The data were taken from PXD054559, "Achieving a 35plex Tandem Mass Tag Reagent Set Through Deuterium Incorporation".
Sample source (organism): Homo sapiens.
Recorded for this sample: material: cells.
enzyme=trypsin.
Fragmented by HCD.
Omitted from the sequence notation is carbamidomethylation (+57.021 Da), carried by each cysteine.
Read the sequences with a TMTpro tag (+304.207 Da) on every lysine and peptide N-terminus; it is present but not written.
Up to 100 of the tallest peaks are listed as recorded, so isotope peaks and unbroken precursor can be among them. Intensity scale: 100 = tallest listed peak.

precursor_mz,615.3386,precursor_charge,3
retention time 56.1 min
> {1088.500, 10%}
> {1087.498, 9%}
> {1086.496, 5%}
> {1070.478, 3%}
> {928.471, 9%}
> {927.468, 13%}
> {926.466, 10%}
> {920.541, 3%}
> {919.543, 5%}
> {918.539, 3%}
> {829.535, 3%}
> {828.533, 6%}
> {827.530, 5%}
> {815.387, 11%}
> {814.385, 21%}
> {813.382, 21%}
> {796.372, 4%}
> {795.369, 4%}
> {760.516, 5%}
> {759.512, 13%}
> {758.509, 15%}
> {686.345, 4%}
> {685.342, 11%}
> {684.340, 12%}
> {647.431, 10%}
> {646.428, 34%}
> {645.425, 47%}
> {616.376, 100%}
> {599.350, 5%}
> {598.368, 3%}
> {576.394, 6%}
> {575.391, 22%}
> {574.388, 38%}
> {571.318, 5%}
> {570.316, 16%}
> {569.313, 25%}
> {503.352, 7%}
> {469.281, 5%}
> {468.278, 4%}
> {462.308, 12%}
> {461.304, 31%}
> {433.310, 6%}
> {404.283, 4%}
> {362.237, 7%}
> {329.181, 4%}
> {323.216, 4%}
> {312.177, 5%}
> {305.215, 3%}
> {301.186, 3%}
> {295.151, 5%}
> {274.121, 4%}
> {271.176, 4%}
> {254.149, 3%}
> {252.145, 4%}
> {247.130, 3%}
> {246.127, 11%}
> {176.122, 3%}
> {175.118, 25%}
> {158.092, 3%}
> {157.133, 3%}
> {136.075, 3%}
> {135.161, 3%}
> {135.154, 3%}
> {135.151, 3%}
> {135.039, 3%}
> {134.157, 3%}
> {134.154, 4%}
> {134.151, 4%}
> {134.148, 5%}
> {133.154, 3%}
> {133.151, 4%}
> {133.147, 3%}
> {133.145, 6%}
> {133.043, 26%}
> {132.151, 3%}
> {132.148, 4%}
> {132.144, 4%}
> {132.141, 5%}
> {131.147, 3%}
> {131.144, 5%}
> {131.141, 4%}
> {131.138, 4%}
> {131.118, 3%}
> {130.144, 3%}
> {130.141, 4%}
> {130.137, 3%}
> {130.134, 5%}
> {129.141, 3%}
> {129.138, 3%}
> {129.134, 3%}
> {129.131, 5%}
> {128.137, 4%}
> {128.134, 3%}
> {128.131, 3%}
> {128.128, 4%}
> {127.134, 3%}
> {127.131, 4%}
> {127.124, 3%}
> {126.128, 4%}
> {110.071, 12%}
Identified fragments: 175.118 y1 | 312.177 y2 | 569.313 y5 | 684.340 y6 | 813.382 y7 | 926.466 y8 | 1086.496 y9 | 362.237 b1 | 461.304 b2 | 574.388 b3 | 645.425 b4 | 758.509 b5 | 918.539 b6 | 158.092 y1-NH3 | 295.151 y2-NH3 | 795.369 y7-H2O | 433.310 a2 | 246.127 LC-CO internal | 274.121 LC internal | 110.071 H immonium | 133.043 C(cam) immonium | 305.215 cleaved tag | 126.128 tag reporter | 127.124 tag reporter | 127.131 tag reporter | 127.134 tag reporter | 128.128 tag reporter | 128.131 tag reporter | 128.134 tag reporter | 128.137 tag reporter | 129.131 tag reporter | 129.134 tag reporter | 129.138 tag reporter | 129.141 tag reporter | 130.134 tag reporter | 130.137 tag reporter | 130.141 tag reporter | 130.144 tag reporter | 131.138 tag reporter | 131.141 tag reporter | 131.144 tag reporter | 131.147 tag reporter | 132.141 tag reporter | 132.144 tag reporter | 132.148 tag reporter | 132.151 tag reporter | 133.145 tag reporter | 133.147 tag reporter | 133.151 tag reporter | 133.154 tag reporter | 134.148 tag reporter | 134.151 tag reporter | 134.154 tag reporter | 134.157 tag reporter | 135.151 tag reporter | 135.154 tag reporter | 135.161 tag reporter | 176.122 y1 M+1 | 247.130 LC-CO internal M+1 | 462.308 b2 M+1 | 570.316 y5 M+1 | 571.318 y5 M+2 | 575.391 b3 M+1 | 576.394 b3 M+2 | 646.428 b4 M+1 | 647.431 b4 M+2 | 685.342 y6 M+1 | 686.345 y6 M+2 | 759.512 b5 M+1 | 760.516 b5 M+2 | 814.385 y7 M+1 | 815.387 y7 M+2
Assignment: GVIALCIEDGSIHR 0.99
PTMs: only the fixed ones
Monoisotopic mass: 1842.9947 Da
Precursor error: -0.4 ppm
Source protein: Succinate dehydrogenase [ubiquinone] flavoprotein subunit, mitochondrial (SDHA, P31040)
Neutral mass: 1842.994 Da
Stretches of unproven order: G10-I12